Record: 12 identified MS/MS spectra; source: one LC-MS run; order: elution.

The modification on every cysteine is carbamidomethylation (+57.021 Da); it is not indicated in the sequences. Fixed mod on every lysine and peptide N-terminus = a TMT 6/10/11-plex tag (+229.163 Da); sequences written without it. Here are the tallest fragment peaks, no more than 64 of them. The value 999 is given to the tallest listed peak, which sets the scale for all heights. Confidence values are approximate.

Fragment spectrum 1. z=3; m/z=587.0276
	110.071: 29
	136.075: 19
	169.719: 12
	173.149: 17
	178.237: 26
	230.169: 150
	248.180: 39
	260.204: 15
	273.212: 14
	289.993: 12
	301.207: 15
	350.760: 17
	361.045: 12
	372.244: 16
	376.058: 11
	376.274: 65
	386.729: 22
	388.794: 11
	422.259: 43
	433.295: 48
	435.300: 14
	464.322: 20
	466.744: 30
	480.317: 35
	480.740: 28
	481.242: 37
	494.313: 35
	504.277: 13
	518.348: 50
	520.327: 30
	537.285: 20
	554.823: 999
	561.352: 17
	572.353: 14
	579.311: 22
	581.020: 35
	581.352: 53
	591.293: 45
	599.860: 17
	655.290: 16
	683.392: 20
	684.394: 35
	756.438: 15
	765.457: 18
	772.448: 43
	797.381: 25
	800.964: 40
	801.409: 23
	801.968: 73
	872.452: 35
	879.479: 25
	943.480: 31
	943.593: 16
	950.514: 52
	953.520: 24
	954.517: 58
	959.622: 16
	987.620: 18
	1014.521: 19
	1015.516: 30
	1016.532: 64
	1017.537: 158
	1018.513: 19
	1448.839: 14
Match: KLEGTPNQGK
Probability correct: 0.90
Alternative assignments: n/a
Cleavages seen: 5 of 9
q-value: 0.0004
Marked peaks: 230.169 whole tag | 350.760 b2(2+) | 376.274 y1 | 386.729 y5(2+) | 433.295 y2 | 494.313 b5(2+) | 561.352 y3 | 581.020 prec-H2O(3+) | 581.352 prec-NH3(3+) | 599.860 b7(2+) | 683.392 b9-H2O(2+) | 772.448 y5 | 959.622 a5 | 987.620 b5

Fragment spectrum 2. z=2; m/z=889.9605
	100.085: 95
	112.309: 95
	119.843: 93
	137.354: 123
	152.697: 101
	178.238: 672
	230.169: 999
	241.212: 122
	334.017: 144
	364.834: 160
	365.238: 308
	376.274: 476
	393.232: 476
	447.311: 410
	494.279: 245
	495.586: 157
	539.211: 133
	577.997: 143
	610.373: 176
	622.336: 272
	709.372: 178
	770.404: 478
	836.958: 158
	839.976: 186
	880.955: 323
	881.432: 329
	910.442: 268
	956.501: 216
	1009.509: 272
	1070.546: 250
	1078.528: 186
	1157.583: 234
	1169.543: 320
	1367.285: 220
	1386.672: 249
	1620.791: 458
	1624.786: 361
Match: YTQSNSVCYAK
Probability correct: 0.99
Alternative assignments: n/a
Cleavages seen: 10 of 10
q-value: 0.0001
Marked peaks: 230.169 whole tag | 365.238 a1 | 376.274 y1 | 393.232 b1 | 447.311 y2 | 494.279 b2 | 610.373 y3 | 622.336 b3 | 709.372 b4 | 770.404 y4 | 880.955 prec-H2O(2+) | 910.442 b6 | 956.501 y6 | 1009.509 b7 | 1070.546 y7 | 1157.583 y8 | 1169.543 b8 | 1386.672 y10

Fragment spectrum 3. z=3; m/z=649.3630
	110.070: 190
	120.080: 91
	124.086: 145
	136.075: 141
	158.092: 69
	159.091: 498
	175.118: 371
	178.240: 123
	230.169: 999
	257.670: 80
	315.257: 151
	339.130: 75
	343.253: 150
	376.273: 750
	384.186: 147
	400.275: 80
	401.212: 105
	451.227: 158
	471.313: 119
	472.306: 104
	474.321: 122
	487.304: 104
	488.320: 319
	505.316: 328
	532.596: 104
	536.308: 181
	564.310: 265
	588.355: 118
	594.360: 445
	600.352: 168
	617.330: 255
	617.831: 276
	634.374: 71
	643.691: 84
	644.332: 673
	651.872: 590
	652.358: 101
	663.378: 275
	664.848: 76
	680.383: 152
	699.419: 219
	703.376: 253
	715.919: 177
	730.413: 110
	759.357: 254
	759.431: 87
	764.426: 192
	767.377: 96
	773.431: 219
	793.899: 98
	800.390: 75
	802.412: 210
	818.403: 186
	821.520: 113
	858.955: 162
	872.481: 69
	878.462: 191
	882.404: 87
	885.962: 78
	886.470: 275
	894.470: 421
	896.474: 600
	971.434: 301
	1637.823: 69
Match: IQFKPDDGVSPER
Probability correct: 0.99
Alternative assignments: n/a
Cleavages seen: 9 of 12
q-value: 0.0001
Marked peaks: 120.080 F immonium | 158.092 y1-NH3 | 175.118 y1 | 230.169 whole tag | 315.257 a1 | 343.253 b1 | 384.186 y3-NH3 | 401.212 y3 | 471.313 b2 | 488.320 b4(2+) | 594.360 b6(2+) | 644.332 y6 | 651.872 b7(2+) | 664.848 y10(2+) | 680.383 b8(2+) | 759.357 y7 | 764.426 b10-H2O(2+) | 773.431 b10(2+) | 793.899 y12-NH3(2+) | 802.412 y12(2+) | 971.434 y9

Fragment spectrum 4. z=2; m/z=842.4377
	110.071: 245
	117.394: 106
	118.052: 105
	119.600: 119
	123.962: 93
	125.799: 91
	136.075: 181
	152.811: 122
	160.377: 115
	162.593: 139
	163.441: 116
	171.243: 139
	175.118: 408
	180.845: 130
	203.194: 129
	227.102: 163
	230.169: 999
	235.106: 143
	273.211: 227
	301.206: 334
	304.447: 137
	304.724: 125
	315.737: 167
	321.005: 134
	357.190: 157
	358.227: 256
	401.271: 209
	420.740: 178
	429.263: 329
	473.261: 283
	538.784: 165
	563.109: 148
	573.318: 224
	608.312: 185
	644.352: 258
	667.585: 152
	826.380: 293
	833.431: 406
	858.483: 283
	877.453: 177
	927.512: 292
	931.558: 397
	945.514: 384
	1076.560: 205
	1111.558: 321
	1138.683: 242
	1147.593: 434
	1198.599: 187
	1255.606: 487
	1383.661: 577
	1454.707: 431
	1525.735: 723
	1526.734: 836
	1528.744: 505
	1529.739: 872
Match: AGAGSATLSMAYAGAR
Probability correct: 0.99
Alternative assignments: n/a
Cleavages seen: 10 of 15
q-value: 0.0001
Marked peaks: 136.075 Y immonium | 175.118 y1 | 230.169 whole tag | 235.106 int(AY) | 273.211 a1 | 301.206 b1 | 357.190 y4-NH3 | 358.227 b2 | 401.271 a3 | 429.263 b3 | 573.318 b5 | 608.312 y6 | 644.352 b6 | 826.380 y8 | 833.431 prec-H2O(2+) | 858.483 b8 | 927.512 b9-H2O | 945.514 b9 | 1076.560 b10 | 1111.558 y11 | 1147.593 b11 | 1255.606 y13 | 1383.661 y15

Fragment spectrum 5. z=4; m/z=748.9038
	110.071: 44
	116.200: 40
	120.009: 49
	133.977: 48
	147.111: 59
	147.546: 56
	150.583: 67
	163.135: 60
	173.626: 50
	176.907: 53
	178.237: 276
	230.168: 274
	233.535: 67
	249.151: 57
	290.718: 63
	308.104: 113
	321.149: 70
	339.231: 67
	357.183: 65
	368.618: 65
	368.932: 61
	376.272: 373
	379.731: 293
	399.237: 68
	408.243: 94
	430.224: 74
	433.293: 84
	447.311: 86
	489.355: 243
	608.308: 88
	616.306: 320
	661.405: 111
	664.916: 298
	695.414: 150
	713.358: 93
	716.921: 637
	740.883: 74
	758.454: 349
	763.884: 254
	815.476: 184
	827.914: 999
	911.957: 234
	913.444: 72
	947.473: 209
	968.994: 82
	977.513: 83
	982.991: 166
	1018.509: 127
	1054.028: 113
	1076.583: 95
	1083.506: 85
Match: QEEPPPGPPRPDQPAAAAAAGPGDLK
Probability correct: 0.99
Alternative assignments: n/a
Cleavages seen: 14 of 25
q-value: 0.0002
Marked peaks: 230.168 whole tag | 376.272 y1 | 379.731 y5(2+) | 399.237 y6-H2O(2+) | 408.243 y6(2+) | 489.355 y2 | 616.306 b3 | 661.405 y4 | 713.358 b4 | 758.454 y5 | 763.884 b12(2+) | 815.476 y6 | 827.914 b13(2+) | 911.957 b15(2+) | 947.473 b16(2+) | 982.991 b17(2+) | 1018.509 b18(2+) | 1054.028 b19(2+)

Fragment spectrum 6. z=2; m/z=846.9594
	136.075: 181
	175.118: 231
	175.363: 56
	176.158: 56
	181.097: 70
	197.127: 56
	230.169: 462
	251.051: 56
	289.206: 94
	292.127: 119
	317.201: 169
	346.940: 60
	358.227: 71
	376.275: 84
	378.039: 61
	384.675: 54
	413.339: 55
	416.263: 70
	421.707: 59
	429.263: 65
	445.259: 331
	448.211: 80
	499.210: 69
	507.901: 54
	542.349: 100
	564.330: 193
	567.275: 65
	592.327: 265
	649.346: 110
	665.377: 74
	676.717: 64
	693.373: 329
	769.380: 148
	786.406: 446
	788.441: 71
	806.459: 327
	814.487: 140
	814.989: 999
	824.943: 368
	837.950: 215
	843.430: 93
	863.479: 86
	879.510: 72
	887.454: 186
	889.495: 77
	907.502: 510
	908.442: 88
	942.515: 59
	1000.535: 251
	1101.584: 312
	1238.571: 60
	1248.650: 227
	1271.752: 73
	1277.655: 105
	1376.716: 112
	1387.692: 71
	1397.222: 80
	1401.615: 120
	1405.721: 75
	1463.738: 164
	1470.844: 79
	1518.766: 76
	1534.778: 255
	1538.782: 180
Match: SQFTITPGSEQIR
Probability correct: 0.99
Alternative assignments: n/a
Cleavages seen: 9 of 12
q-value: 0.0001
Marked peaks: 175.118 y1 | 230.169 whole tag | 289.206 a1 | 317.201 b1 | 416.263 y3 | 445.259 b2 | 499.210 int(PGSEQ) | 564.330 a3 | 592.327 b3 | 665.377 a4 | 693.373 b4 | 769.380 y7-NH3 | 786.406 y7 | 788.441 b5-H2O | 806.459 b5 | 837.950 prec-H2O(2+) | 879.510 a6 | 887.454 y8 | 889.495 b6-H2O | 907.502 b6 | 1000.535 y9 | 1101.584 y10 | 1248.650 y11 | 1277.655 b10 | 1376.716 y12 | 1387.692 b11-H2O | 1405.721 b11

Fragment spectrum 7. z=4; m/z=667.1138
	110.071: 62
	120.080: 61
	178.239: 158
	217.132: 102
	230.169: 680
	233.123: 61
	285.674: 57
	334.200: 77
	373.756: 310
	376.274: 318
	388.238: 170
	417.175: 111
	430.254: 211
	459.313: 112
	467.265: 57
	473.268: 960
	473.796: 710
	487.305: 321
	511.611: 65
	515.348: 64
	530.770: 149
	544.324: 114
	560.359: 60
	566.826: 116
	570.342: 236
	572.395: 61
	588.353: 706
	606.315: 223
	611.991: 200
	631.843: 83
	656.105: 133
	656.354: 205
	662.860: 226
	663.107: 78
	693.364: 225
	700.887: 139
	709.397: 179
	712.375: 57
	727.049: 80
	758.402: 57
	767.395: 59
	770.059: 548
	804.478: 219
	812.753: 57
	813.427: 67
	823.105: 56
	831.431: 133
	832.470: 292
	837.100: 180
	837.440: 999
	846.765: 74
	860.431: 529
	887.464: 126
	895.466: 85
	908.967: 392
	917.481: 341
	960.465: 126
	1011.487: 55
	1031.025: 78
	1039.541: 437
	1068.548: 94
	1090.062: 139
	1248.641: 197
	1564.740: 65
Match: GTVTPFPGFDERADAETLRK
Probability correct: 0.99
Alternative assignments: n/a
Cleavages seen: 11 of 19
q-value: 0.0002
Marked peaks: 120.080 F immonium | 230.169 whole tag | 373.756 y4(2+) | 376.274 y1 | 388.238 b2 | 417.175 int(PGFD) | 430.254 y9(3+) | 459.313 a3 | 473.268 y10(3+) | 473.796 y6(2+) | 487.305 b3 | 511.611 y11(3+) | 515.348 y2-NH3 | 560.359 a4 | 566.826 y8(2+) | 570.342 b4-H2O | 588.353 b4 | 611.991 y14(3+) | 662.860 prec-NH3(4+) | 663.107 prec-NH3(4+) M+1 | 693.364 y16(3+) | 700.887 y10-NH3(2+) | 709.397 y10(2+) | 727.049 y17(3+) | 767.395 b12(2+) | 804.478 a6 | 832.470 b6 | 860.431 b14(2+) | 908.967 y14-NH3(2+) | 917.481 y14(2+) | 960.465 b16(2+) | 1031.025 y16-NH3(2+) | 1039.541 y16(2+) | 1090.062 y17(2+) | 1248.641 b10

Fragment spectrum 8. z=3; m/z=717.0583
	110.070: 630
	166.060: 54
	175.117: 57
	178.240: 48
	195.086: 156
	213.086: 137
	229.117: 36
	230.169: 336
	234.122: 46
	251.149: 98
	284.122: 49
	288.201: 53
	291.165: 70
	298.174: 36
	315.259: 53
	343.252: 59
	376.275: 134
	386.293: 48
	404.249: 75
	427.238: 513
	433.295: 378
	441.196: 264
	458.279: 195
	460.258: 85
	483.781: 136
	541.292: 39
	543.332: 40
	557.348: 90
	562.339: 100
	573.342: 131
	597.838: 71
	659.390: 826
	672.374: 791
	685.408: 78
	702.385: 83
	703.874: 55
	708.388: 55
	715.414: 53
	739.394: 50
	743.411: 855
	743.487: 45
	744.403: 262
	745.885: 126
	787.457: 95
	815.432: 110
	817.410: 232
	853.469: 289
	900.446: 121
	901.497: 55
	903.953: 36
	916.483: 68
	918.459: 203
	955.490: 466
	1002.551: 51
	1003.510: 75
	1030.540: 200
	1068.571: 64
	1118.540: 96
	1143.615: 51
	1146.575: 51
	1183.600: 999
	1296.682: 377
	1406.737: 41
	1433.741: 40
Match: IDVDAPDIDIHGPEGK
Probability correct: 0.99
Alternative assignments: n/a
Cleavages seen: 14 of 15
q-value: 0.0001
Marked peaks: 110.070 H immonium | 195.086 int(HG) | 213.086 int(PD) | 229.117 int(DI) | 230.169 whole tag | 251.149 int(IH) | 284.122 int(DAP) | 315.259 a1 | 343.252 b1 | 376.275 y1 | 427.238 y6(2+) | 433.295 y2 | 441.196 int(PDID) | 458.279 b2 | 483.781 y7(2+) | 541.292 y8(2+) | 557.348 b3 | 562.339 y3 | 597.838 y9(2+) | 659.390 y4 | 672.374 b4 | 703.874 y11(2+) | 715.414 a5 | 739.394 y12(2+) | 743.411 b5 | 745.885 b12(2+) | 853.469 y6 | 903.953 y15(2+) | 955.490 b7 | 1068.571 b8 | 1183.600 b9 | 1296.682 b10 | 1406.737 y11 | 1433.741 b11

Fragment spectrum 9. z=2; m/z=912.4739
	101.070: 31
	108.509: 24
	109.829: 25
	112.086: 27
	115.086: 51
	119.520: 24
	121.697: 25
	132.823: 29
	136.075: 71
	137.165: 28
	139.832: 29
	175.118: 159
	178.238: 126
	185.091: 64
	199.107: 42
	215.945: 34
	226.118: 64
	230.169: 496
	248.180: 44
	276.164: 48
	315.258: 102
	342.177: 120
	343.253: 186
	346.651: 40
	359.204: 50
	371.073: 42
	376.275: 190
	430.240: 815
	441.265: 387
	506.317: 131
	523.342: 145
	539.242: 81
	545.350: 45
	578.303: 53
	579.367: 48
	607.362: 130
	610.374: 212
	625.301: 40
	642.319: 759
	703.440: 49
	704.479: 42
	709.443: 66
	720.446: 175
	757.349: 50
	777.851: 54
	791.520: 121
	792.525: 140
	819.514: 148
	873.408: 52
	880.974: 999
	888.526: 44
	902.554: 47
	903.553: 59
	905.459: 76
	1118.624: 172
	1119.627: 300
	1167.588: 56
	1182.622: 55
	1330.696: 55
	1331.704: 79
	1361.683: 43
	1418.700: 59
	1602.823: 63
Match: LYTLVM[Oxidation]TDPDAPSR
Probability correct: 0.99
Alternative assignments: n/a
Cleavages seen: 10 of 13
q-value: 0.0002
Marked peaks: 112.086 R-NH3 immonium | 136.075 Y immonium | 175.118 y1 | 230.169 whole tag | 315.258 a1 | 342.177 y3-NH3 | 343.253 b1 | 359.204 y3 | 430.240 y4 | 506.317 b2 | 579.367 a3 | 607.362 b3 | 642.319 y6 | 720.446 b4 | 757.349 y7 | 791.520 a5 | 819.514 b5 | 902.554 b6-CH4SO | 1118.624 b8-CH4SO | 1182.622 b8

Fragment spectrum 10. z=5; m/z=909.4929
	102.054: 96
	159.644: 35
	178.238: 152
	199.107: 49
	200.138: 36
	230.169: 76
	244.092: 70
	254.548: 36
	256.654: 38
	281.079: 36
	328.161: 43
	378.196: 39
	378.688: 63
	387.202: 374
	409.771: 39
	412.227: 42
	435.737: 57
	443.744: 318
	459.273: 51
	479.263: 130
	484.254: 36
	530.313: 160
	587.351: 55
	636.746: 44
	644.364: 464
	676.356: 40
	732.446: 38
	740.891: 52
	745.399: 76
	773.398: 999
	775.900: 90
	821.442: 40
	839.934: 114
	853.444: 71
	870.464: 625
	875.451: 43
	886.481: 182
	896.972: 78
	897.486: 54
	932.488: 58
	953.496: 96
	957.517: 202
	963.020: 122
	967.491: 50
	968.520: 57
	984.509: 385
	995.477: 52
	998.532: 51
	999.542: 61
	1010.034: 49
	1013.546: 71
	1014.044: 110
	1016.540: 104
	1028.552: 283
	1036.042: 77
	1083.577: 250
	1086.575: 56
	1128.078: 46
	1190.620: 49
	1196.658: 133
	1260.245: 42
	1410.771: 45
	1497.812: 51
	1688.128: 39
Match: AGTANELAAPTPKEDTPAGQQAQLNLSTLLVNPEGPTLTR
Probability correct: 0.90
Alternative assignments: n/a
Cleavages seen: 14 of 39
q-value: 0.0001
Marked peaks: 102.054 E immonium | 199.107 int(PT) | 230.169 whole tag | 244.092 int(NE) | 328.161 int(QQA) | 435.737 y8(2+) | 459.273 b3 | 530.313 b4 | 587.351 y5 | 745.399 a6 | 773.398 b6 | 853.444 y8-NH3 | 870.464 y8 | 886.481 b7 | 897.486 int(PTPKED) | 957.517 b8 | 963.020 b15(2+) | 967.491 y9-NH3 | 984.509 y9 | 1013.546 b16(2+) | 1014.044 b16(2+) M+1 | 1028.552 b9 | 1083.577 y10 | 1196.658 y11 | 1497.812 y14

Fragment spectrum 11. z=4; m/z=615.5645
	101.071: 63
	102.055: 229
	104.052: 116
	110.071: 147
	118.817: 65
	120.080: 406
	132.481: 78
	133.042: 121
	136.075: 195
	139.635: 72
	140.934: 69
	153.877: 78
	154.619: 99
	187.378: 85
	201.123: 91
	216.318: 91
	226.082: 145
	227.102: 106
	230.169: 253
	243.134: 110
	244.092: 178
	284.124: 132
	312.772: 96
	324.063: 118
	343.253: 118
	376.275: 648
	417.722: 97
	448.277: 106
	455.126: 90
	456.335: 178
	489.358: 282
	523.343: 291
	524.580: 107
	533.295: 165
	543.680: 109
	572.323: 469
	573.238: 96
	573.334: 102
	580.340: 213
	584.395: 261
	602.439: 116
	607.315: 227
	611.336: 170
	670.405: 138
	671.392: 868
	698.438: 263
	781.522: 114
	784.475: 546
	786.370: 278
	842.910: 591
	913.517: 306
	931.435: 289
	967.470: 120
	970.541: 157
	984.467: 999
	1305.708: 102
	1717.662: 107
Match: LIQNMDATAEPCTDFFK
Probability correct: 0.90
Alternative assignments: n/a
Cleavages seen: 7 of 16
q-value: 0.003
Marked peaks: 101.071 Q immonium | 102.055 E immonium | 104.052 M immonium | 120.080 F immonium | 133.042 C(cam) immonium | 230.169 whole tag | 343.253 b1 | 376.275 y1 | 456.335 b2 | 523.343 y2 | 584.395 b3 | 670.405 y3 | 698.438 b4

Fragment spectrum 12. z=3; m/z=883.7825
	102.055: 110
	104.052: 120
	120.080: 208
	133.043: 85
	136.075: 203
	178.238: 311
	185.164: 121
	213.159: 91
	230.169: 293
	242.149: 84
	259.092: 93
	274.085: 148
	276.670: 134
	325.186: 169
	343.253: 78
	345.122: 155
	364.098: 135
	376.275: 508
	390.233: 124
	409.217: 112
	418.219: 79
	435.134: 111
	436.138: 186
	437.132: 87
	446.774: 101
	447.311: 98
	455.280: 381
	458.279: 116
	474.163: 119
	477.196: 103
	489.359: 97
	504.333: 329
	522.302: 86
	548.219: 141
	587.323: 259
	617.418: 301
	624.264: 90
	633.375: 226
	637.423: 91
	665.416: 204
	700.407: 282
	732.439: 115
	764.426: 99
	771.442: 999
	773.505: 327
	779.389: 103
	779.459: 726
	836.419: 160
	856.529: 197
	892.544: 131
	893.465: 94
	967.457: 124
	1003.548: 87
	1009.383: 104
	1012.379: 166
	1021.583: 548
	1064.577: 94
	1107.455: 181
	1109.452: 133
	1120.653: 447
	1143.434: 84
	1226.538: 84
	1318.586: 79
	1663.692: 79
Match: GPAPLNLEVPSYEFTGDDMVIVG
Probability correct: 0.90
Alternative assignments: n/a
Cleavages seen: 6 of 22
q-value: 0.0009
Marked peaks: 102.055 E immonium | 104.052 M immonium | 120.080 F immonium | 136.075 Y immonium | 230.169 whole tag | 325.186 int(PLN) | 455.280 b3 | 477.196 int(PSYE) | 624.264 int(PSYEF) | 637.423 a5 | 665.416 b5 | 779.459 b6 | 892.544 b7 | 1021.583 b8 | 1120.653 b9

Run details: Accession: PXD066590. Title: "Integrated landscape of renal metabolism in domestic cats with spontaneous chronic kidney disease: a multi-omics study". organism=Felis catus. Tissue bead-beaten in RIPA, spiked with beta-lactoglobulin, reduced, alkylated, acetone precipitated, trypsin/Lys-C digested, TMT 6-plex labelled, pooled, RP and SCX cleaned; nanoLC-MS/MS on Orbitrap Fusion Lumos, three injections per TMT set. The sample: material: kidney cortex. Digestion enzyme: trypsin. MS instrument: Orbitrap Fusion Lumos.